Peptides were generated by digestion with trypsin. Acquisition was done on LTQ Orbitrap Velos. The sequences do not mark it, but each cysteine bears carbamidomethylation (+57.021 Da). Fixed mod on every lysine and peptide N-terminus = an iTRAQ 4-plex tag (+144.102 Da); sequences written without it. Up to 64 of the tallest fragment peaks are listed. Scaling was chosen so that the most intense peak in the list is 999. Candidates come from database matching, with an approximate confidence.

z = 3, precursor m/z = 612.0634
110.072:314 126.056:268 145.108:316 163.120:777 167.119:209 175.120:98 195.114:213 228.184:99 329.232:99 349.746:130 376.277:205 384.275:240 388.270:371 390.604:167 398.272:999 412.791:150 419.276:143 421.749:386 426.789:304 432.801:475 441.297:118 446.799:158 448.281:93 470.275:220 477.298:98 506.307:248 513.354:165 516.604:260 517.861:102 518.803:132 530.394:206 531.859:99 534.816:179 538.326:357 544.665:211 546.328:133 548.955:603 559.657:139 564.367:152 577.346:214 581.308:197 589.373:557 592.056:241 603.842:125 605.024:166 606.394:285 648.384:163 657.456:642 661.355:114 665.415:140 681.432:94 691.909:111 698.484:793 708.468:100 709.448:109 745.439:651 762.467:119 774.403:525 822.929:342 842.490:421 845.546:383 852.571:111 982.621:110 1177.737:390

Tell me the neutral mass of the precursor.
In daltons, 1833.168, from (m/z − 1.00728) × 3.

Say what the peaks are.
m/z 388.270: y2
m/z 657.456: y4
m/z 329.232: y4^2+
m/z 982.621: y7
m/z 709.448: y9^2+
m/z 852.571: b3
m/z 426.789: b3^2+
m/z 531.859: b5^2+
m/z 1177.737: b6
m/z 589.373: b6^2+
m/z 606.394: precursor-NH3^3+
m/z 145.108: intact tag

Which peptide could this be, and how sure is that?
KYKPLDLRPK
Estimated probability: 0.98

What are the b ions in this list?
b3, b5 and b6.

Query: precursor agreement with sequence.
The theoretical value, m/z 612.0635, yields a relative error of -0.2 ppm.